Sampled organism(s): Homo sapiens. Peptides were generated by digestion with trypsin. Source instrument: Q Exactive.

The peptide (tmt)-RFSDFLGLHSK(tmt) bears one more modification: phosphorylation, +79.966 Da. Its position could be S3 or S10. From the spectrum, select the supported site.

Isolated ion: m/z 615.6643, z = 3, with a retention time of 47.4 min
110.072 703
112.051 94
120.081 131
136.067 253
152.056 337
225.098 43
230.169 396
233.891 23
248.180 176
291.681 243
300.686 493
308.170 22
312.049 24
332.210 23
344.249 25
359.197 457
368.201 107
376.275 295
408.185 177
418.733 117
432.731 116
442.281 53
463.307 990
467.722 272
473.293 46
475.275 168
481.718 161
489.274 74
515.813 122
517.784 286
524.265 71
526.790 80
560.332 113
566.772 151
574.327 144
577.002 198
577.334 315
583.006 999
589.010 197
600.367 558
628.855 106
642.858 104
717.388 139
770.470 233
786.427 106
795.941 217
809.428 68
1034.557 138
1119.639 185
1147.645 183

Position of the modification: S3. Written out: (tmt)-RFS(ph)DFLGLHSK(tmt). The fragment evidence, y3 2+ at 300.686, y2 at 463.307 and y3 at 600.367, agrees with S3 but not with S10.

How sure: 99%
What each peak is: 376.28 [y1]; 463.31 [y2]; 600.37 [y3]; 300.69 [y3 2+]; 770.47 [y5]; 442.28 [y6 2+]; 515.81 [y7 2+]; 408.19 [b4 2+]; 481.72 [b5 2+]; 566.77 [b7 2+]; 291.68 [y3-H2O 2+]; 717.39 [b4-H3PO4]; 359.20 [b4-H3PO4 2+]; 432.73 [b5-H3PO4 2+]; 489.27 [b6-H3PO4 2+]; 1034.56 [b7-H3PO4]; 517.78 [b7-H3PO4 2+]; 1147.65 [b8-H3PO4]; 574.33 [b8-H3PO4 2+]; 642.86 [b9-H3PO4 2+]; 583.01 [precursor-H3PO4 3+]; 225.10 [internal-HS]; 308.17 [internal-GLH]; 110.07 [immonium H]; 120.08 [immonium F]; 230.17 [cleaved tag]